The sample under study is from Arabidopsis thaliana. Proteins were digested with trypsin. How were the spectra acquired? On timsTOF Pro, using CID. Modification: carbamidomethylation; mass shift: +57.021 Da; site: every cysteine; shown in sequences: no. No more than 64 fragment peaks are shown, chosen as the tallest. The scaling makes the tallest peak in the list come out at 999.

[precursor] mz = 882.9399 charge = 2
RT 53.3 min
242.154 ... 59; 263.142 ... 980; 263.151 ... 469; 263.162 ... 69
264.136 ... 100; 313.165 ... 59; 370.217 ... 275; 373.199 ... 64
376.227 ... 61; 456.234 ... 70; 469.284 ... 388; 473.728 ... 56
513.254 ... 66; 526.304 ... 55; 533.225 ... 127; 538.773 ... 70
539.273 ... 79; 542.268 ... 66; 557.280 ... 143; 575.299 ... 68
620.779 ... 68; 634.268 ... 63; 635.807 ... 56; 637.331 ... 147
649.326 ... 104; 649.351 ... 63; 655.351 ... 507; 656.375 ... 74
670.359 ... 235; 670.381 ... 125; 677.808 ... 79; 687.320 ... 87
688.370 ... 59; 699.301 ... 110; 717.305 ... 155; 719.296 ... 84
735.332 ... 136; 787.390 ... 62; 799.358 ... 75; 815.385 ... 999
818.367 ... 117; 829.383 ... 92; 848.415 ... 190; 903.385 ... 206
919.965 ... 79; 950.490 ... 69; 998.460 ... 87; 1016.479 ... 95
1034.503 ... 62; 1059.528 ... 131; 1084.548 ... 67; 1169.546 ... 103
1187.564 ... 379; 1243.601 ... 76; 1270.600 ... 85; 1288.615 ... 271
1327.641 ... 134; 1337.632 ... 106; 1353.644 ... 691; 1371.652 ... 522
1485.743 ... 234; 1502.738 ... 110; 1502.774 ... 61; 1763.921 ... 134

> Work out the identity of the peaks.
263.142 [y2 +PF], 376.227 [y3 +I], 242.154 [b2 +IQ], 370.217 [b3 +Q], 469.284 [b4 +V], 526.304 [b5 +G], 655.351 [b6 +E], 815.385 [b7 +C], 1187.564 [b10 +PFQ], 1288.615 [b11 +T], 1502.738 [b13 +TI], 688.370 [y6-H2O], 637.331 [b6-H2O], 1169.546 [b10-H2O], 1270.600 [b11-H2O], 1371.652 [b12-H2O], 1485.743 [b13-NH3], 787.390 [a7], 533.225 [internal CPFQ]

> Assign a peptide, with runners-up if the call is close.
IQQVGECPFQTTIPF
Confidence: very high

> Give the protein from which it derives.
2S seed storage protein 2 (AT2S2, P15458), residues 152 to 166 (shared; other genes: 2).